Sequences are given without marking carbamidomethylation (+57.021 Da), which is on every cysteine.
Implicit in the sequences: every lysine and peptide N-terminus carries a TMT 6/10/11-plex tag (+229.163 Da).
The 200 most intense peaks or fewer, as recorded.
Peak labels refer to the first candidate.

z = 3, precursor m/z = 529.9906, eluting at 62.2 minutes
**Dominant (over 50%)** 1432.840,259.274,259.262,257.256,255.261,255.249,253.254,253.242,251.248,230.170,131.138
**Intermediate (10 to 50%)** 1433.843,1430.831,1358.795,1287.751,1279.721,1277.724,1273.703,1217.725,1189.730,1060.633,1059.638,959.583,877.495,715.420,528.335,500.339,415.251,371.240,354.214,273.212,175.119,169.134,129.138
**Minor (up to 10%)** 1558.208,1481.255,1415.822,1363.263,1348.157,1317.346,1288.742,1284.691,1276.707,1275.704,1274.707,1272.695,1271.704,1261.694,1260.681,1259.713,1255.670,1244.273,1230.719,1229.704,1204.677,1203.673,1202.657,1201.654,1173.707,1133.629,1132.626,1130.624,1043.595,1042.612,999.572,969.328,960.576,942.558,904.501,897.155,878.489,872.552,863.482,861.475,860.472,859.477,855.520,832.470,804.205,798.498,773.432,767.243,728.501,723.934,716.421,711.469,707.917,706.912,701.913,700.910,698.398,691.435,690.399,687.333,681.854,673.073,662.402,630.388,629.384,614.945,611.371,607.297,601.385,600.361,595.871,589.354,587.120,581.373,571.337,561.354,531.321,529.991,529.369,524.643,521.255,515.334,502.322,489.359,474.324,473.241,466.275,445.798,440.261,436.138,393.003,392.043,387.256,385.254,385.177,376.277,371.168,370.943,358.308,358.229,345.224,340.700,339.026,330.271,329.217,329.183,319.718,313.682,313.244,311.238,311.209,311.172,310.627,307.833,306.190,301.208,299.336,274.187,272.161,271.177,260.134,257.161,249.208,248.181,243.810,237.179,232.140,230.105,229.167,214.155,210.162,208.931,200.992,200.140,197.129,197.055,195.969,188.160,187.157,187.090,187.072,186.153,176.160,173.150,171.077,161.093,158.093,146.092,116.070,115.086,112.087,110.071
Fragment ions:
ion	m/z
immonium R-NH3	112.087
tag reporter	129.138
tag reporter	131.138
y1-NH3	158.093
y1	175.119
intact tag	230.170
y2-NH3	257.161
internal-GIT	272.161
a1	273.212
y2	274.187
b1	301.208
internal-GGIT	329.183
y3-NH3	354.214
b2	358.229
y3	371.240
a3	387.256
b3	415.251
a4	500.339
internal-GSK	502.322
b4	528.335
precursor^3+	529.991
internal-SGSK	589.354
b9-H2O^2+	600.361
a5	601.385
b5-H2O	611.371
b5	629.384
b5 isotope	630.388
b6-H2O	698.398
y4-NH3	711.469
y4	728.501
b7	773.432
y5-NH3	798.498
a8	832.470
y6-NH3	855.520
b8	860.472
b8 isotope	861.475
y6	872.552
y7-NH3	942.558
y7	959.583
y8-H2O	1042.612
y8-NH3	1043.595
y8	1060.633
y9	1173.707
a9	1189.730
b9	1217.725
y11	1287.751
Best match: AGGITSGSKPVR (confidence 99%)
Modifications: only the fixed ones; Chemical formula: C63[13C]8H124N18[15N]2O20; Monoisotopic mass: 1586.9510 Da; Explained intensity: 31%; Cleavages seen: 11 of 11; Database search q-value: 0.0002; Protein: Integrin alpha 6 (MGAL_10B046847, A0A8B6EP64); Species: Mytilus galloprovincialis; Precursor neutral mass: 1586.950 Da; Order not shown by the fragments: none

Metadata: Sample from Mytilus galloprovincialis. Experimental condition: material: oocytes; multiplexed conditions: seawater control, DMSO 1.5 M, ethylene glycol 1.5 M, each cryoprotectant with flash freezing or monitored slow freezing; fraction: 7. The proteins underwent trypsin digestion. MS instrument: LTQ Orbitrap Elite.